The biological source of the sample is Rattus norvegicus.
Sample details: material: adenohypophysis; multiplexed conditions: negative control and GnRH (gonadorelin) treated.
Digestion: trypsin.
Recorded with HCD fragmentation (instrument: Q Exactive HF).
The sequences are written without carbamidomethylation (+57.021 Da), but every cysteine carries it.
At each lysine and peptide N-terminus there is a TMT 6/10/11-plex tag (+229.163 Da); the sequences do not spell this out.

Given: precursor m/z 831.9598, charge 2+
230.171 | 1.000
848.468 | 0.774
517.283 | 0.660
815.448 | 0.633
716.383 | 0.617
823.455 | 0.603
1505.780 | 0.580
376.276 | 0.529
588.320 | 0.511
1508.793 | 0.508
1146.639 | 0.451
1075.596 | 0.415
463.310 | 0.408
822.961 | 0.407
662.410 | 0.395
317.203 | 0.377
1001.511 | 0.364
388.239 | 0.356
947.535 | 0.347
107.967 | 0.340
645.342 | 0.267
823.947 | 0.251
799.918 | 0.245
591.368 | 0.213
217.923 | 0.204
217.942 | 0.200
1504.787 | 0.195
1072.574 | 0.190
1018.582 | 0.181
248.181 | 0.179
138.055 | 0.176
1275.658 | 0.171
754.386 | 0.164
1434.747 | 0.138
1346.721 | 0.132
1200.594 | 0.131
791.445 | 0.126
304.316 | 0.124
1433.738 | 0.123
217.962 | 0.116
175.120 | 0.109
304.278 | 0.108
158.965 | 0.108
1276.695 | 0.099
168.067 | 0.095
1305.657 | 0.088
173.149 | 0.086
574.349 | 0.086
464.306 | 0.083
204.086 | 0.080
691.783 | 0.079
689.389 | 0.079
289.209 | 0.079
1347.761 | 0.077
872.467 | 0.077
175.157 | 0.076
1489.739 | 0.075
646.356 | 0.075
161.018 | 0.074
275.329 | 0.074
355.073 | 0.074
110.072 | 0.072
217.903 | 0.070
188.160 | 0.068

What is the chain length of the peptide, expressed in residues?
It contains 13 residues.

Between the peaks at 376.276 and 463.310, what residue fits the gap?
The spacing of 87.034 matches serine (S), whose residue mass is 87.032.

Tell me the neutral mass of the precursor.
1661.905 Da, found by subtracting 1.00728 from the m/z and multiplying the difference by 2.

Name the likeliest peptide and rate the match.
{"SAEAGAVGEAQSK": "confident"}

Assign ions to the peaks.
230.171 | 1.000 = tag ion
848.468 | 0.774 = y6
517.283 | 0.660 = b3
815.448 | 0.633 = b7
716.383 | 0.617 = b6
823.455 | 0.603 = precursor-NH3++
1505.780 | 0.580 = unassigned
376.276 | 0.529 = y1
588.320 | 0.511 = b4
1508.793 | 0.508 = unassigned
1146.639 | 0.451 = y10
1075.596 | 0.415 = y9
463.310 | 0.408 = y2
822.961 | 0.407 = precursor-H2O++
662.410 | 0.395 = y4
317.203 | 0.377 = b1
1001.511 | 0.364 = b9
388.239 | 0.356 = b2
947.535 | 0.347 = y7
107.967 | 0.340 = unassigned
645.342 | 0.267 = b5
823.947 | 0.251 = unassigned
799.918 | 0.245 = unassigned
591.368 | 0.213 = y3
217.923 | 0.204 = unassigned
217.942 | 0.200 = unassigned
1504.787 | 0.195 = unassigned
1072.574 | 0.190 = unassigned
1018.582 | 0.181 = y8
248.181 | 0.179 = unassigned
138.055 | 0.176 = unassigned
1275.658 | 0.171 = unassigned
754.386 | 0.164 = unassigned
1434.747 | 0.138 = unassigned
1346.721 | 0.132 = y12
1200.594 | 0.131 = b11
791.445 | 0.126 = y5
304.316 | 0.124 = unassigned
1433.738 | 0.123 = unassigned
217.962 | 0.116 = unassigned
175.120 | 0.109 = unassigned
304.278 | 0.108 = unassigned
158.965 | 0.108 = unassigned
1276.695 | 0.099 = unassigned
168.067 | 0.095 = unassigned
1305.657 | 0.088 = unassigned
173.149 | 0.086 = unassigned
574.349 | 0.086 = y3-NH3
464.306 | 0.083 = unassigned
204.086 | 0.080 = unassigned
691.783 | 0.079 = unassigned
689.389 | 0.079 = unassigned
289.209 | 0.079 = a1
1347.761 | 0.077 = unassigned
872.467 | 0.077 = b8
175.157 | 0.076 = unassigned
1489.739 | 0.075 = unassigned
646.356 | 0.075 = unassigned
161.018 | 0.074 = unassigned
275.329 | 0.074 = unassigned
355.073 | 0.074 = unassigned
110.072 | 0.072 = unassigned
217.903 | 0.070 = unassigned
188.160 | 0.068 = unassigned

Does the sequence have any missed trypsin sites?
No.

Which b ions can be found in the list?
b1, b2, b3, b4, b5, b6, b7, b8, b9 and b11.